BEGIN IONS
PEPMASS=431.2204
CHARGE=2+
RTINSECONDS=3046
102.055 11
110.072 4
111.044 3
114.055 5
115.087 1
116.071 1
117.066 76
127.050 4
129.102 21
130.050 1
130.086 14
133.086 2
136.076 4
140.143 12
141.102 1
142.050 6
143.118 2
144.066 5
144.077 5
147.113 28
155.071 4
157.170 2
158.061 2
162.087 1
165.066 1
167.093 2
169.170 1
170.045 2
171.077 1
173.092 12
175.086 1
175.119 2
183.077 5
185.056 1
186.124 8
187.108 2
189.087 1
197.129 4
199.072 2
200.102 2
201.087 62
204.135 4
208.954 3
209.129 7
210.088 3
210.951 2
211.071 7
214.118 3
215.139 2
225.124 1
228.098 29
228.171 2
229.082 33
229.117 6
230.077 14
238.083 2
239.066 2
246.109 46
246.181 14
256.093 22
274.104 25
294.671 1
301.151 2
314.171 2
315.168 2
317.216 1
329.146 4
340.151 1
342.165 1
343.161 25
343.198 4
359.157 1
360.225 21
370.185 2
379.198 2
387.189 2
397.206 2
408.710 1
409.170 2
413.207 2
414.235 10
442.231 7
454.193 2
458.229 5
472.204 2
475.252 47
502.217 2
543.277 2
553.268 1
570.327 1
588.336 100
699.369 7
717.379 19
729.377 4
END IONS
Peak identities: 102.055 E immonium | 117.066 a1 | 129.102 y1-H2O | 130.086 y1-NH3 | 147.113 y1 | 186.124 internal NV-CO | 214.118 internal NV | 228.171 y2-H2O | 229.117 internal ID | 230.077 internal DN | 246.109 a2 | 246.181 y2 | 256.093 b2-H2O | 274.104 b2 | 294.671 y5^2 | 329.146 internal DNV | 343.161 internal IDN | 343.198 y3-NH3 | 360.225 y3 | 387.189 b3 | 442.231 internal IDNV | 458.229 y4-NH3 | 472.204 internal EIDN | 475.252 y4 | 502.217 b4 | 570.327 y5-H2O | 588.336 y5 | 699.369 y6-H2O | 717.379 y6
Proposed peptide: [Carbamidomethyl]-SEIDNVK, highly likely, 85%
Modified residues: carbamidomethylation on the N-terminus; Molecular formula: C35H60N10O15; Taxon: Homo sapiens

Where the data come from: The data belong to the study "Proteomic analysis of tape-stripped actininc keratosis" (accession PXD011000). This sample is of Homo sapiens origin. The peptides come from proteins digested with trypsin. Which instrument and fragmentation? Q Exactive and HCD.